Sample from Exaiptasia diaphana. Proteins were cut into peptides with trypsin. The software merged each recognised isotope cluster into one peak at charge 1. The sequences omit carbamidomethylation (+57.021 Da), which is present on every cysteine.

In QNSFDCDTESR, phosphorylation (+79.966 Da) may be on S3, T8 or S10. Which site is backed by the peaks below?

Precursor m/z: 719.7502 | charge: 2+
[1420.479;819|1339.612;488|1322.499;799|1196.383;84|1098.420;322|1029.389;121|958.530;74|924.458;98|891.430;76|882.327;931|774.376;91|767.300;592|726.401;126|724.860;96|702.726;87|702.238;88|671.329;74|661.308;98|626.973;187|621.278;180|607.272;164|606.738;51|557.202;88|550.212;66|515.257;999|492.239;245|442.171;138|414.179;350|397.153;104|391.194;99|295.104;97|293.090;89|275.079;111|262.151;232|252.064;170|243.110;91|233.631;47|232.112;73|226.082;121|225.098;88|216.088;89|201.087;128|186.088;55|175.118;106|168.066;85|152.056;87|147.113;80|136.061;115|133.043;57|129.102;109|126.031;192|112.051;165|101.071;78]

S3 fits y4 at 492.239, y6 at 767.300 and y7 at 882.327; the alternative, T8, fails to. Putting the modification on S3 matches y4 at 492.239, y6 at 767.300 and y7 at 882.327; putting it on S10 does not. The modified residue is S3: QNS(+79.97)FDCDTESR.

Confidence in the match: 0.99
Annotated peaks:
m/z 101.071: a1
m/z 133.043: immonium C(cam)
m/z 175.118: y1
m/z 225.098: b2-H2O
m/z 226.082: b2-NH3
m/z 243.110: b2
m/z 262.151: y2
m/z 391.194: y3
m/z 492.239: y4
m/z 606.738: y10-H3PO4^2
m/z 607.272: y5
m/z 767.300: y6
m/z 882.327: y7
m/z 1029.389: y8
m/z 1098.420: y9-H3PO4
m/z 1196.383: y9